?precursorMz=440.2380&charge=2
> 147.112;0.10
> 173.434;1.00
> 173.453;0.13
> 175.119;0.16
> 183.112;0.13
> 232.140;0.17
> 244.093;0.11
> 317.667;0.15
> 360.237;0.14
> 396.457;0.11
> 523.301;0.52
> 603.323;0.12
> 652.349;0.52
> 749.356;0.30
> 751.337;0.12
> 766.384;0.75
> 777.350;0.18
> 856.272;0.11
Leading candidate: INEYKGR - 0.99
Chemical formula: C38H62N12O12
Monoisotopic mass: 878.4610 Da
Intensity explained: 59%
Cleavages seen: 6 of 6
From protein: Fic family protein (CD630_15420, Q18C64)
Residues: 25-31
Taxon: Clostridioides difficile
Observed mass: 878.461 Da
Order not shown by the fragments: none
Ions assigned:
mz,ion
175.119,y1
232.140,y2
244.093,int. NE
317.667,y5-H2O++
360.237,y3
523.301,y4
652.349,y5
749.356,y6-NH3
766.384,y6

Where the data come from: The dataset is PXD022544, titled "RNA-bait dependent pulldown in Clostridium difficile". Taxonomy: Clostridioides difficile 630. Conditions of this sample: strain: 630; material: cell lysate; extract: RNA-bait pull-down eluate (streptavidin beads). The digestion used trypsin. Spectra from Orbitrap Fusion, fragmentation method HCD.